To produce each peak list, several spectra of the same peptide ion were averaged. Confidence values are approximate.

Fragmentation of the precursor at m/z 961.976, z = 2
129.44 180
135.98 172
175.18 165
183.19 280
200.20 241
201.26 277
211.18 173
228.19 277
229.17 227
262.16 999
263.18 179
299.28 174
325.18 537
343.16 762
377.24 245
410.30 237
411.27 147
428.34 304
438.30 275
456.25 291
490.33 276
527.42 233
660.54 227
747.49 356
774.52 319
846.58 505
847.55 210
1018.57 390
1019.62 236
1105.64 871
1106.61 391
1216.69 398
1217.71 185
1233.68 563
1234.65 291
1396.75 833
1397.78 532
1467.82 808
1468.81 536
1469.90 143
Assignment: EVNIAYQSGDVSGIIDSR
Estimated confidence: very high
Theoretical neutral mass: 1921.9381 Da
Intensity explained: 85%
Fragment ions:
129.44 180 ?
135.98 172 immonium Y
175.18 165 y1+
183.19 280 ?
200.20 241 ?
201.26 277 a2+
211.18 173 b2-H2O+
228.19 277 ?
229.17 227 b2+
262.16 999 y2+
263.18 179 ?
299.28 174 ?
325.18 537 b3-H2O+
343.16 762 b3+
377.24 245 y3+
410.30 237 ?
411.27 147 ?
428.34 304 a4+
438.30 275 b4-H2O+
456.25 291 b4+
490.33 276 y4+
527.42 233 b5+
660.54 227 y6+
747.49 356 y7+
774.52 319 ?
846.58 505 y8+
847.55 210 y8+ 13C
1018.57 390 y10+
1019.62 236 y10+ 13C
1105.64 871 y11+
1106.61 391 y11+ 13C
1216.69 398 y12-NH3+
1217.71 185 y12-NH3+ 13C
1233.68 563 y12+
1234.65 291 y12+ 13C
1396.75 833 y13+
1397.78 532 y13+ 13C
1467.82 808 y14+
1468.81 536 y14+ 13C
1469.90 143 ?

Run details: Sample: Zea mays. Fragmentation by HCD. Fragments were measured at unit resolution, so match them within 0.5 m/z.